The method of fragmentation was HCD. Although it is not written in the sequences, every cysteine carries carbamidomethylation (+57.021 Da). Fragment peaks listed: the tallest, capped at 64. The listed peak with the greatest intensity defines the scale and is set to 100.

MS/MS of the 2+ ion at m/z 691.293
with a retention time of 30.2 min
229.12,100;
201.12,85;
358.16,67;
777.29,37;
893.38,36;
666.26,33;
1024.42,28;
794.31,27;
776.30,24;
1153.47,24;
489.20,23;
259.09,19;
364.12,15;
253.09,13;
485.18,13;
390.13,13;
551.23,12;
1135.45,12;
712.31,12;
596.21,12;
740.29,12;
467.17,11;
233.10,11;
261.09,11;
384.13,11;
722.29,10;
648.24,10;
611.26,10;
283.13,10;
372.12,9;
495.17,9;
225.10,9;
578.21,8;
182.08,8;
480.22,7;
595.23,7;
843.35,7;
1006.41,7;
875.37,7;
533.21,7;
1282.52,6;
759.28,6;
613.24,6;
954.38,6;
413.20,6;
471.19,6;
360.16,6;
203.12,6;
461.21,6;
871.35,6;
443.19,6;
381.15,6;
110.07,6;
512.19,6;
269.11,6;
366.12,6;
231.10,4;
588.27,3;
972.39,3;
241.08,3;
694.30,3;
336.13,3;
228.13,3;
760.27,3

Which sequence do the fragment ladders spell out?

Precursor m/z = 691.293, charge = 2+, neutral mass = 1380.571 Da.

The y series is read from the C-terminus and starts from water plus a proton (19.018):
y1 182.08: +163.06 = Y
y2 283.13: +101.05 = T
y4 551.23: +268.10 = a mass that would fit H + M
y5 666.26: +115.03 = maybe D
y6 794.31: +128.05 = Q
y7 893.38: +99.07 = V
y8 1024.42: +131.04 = M
y9 1153.47: +129.05 = E
y10 1282.52: +129.05 = E
The whole peptide (MH+) lies 99.06 above the last y ion, matching V

b ions read from the N-terminal end; the starting point is a proton (1.007):
b2 229.12: +228.11 = a mass that would fit D + L/I, or E + V, or M + P
b3 358.16: +129.04 = E
b4 489.20: +131.04 = M
b5 588.27: +99.07 = V

Reading, N- to C-terminus: VEEMVQ<115.03><268.10>TY (unresolved stretches are given as masses).

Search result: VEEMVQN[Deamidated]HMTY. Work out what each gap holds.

- N[Deamidated]: calculated 115.027, observed 115.03
- HM: calculated 268.099, observed 268.10
Calculated mass 1380.569 Da; observed 1380.571 Da.

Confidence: 0.98
Peak annotations: immonium H (110.07) | y1 (182.08) | a2 (201.12) | internal N[Deamidated]H-CO (225.10) | internal VQ (228.13) | b2 (229.12) | internal EE-CO (231.10) | internal MT (233.10) | internal EE-H2O (241.08) | internal N[Deamidated]H (253.09) | internal EE (259.09) | internal EM (261.09) | internal HM (269.11) | y2 (283.13) | b3 (358.16) | internal EMV (360.16) | internal EEM-H2O (372.12) | internal QN[Deamidated]H (381.15) | internal N[Deamidated]HM (384.13) | internal EEM (390.13) | a4 (461.21) | b4-H2O (471.19) | internal VQN[Deamidated]H (480.22) | internal N[Deamidated]HMT (485.18) | b4 (489.20) | internal QN[Deamidated]HM (512.19) | y4-H2O (533.21) | y4 (551.23) | b5 (588.27) | y5-H2O (648.24) | y5 (666.26) | y6-H2O (776.30) | y6-NH3 (777.29) | y6 (794.31) | y7-H2O (875.37) | y7 (893.38) | y8-H2O (1006.41) | y8 (1024.42) | y9-H2O (1135.45) | y9 (1153.47) | y10 (1282.52)